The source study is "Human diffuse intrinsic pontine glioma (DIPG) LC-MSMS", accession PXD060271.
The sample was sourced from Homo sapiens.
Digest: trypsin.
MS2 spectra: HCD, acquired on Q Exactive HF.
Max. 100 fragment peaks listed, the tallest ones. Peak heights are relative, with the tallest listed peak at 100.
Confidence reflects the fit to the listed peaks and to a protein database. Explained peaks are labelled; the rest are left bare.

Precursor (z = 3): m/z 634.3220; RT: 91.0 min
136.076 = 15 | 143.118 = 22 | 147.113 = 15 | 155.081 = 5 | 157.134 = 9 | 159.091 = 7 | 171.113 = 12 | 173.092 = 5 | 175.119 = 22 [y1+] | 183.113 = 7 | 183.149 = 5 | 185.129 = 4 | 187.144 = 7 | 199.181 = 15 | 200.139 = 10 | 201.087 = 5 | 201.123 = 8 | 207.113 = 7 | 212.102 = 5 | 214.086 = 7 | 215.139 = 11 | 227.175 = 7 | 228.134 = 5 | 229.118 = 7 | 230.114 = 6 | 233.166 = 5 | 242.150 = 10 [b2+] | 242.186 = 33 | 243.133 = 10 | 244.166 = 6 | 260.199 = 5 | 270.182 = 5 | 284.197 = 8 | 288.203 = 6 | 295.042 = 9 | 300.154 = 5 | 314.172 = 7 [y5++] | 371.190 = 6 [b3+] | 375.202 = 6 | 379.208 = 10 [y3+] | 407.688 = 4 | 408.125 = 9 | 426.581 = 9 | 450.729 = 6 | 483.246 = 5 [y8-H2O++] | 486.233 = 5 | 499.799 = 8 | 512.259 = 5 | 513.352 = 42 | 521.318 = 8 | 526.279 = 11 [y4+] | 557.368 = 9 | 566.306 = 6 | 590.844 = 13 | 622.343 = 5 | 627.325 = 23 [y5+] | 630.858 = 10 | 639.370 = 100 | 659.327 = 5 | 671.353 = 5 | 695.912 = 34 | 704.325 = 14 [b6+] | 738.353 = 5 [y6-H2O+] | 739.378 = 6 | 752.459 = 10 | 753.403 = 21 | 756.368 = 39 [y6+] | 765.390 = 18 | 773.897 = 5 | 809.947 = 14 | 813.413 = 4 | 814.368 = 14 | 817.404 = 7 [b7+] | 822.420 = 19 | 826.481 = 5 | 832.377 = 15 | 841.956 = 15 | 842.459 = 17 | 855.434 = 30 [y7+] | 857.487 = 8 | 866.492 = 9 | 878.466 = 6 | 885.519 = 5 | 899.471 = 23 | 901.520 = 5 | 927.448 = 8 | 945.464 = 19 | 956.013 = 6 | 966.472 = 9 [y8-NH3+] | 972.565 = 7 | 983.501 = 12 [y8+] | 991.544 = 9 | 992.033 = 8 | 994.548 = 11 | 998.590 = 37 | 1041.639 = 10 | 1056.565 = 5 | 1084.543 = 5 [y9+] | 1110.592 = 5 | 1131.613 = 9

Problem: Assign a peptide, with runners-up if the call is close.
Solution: IQEFADLTQVETFGFR (prob. 99%)

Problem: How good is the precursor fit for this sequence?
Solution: The error is +3.9 ppm relative to the theoretical m/z of 634.3195.